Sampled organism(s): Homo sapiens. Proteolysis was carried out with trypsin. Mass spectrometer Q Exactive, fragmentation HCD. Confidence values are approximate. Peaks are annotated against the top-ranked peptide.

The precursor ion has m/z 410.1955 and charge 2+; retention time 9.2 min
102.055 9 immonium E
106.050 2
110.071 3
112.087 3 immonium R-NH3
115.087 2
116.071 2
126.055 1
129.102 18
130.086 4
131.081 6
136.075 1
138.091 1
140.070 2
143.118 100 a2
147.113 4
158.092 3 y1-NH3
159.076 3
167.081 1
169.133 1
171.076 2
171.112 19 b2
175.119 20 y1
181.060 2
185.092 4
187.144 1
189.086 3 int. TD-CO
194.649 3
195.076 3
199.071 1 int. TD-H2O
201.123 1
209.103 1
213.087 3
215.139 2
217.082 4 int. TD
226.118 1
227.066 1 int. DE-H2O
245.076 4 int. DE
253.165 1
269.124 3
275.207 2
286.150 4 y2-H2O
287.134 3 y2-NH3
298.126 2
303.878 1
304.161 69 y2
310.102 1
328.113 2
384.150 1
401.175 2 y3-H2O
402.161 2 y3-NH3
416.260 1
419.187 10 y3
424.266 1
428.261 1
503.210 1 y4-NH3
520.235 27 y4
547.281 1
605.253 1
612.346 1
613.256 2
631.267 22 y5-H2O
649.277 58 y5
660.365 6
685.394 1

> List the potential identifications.
1. GLETDER, 99%

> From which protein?
Platelet-derived growth factor receptor beta (PDGFRB, P09619), residues 107 to 113.

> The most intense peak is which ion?
The signal at m/z 143.118 corresponds to a2, namely the first 2 residues (GL), charge 1+, minus CO.

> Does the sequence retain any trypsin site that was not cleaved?
Missed cleavages: none.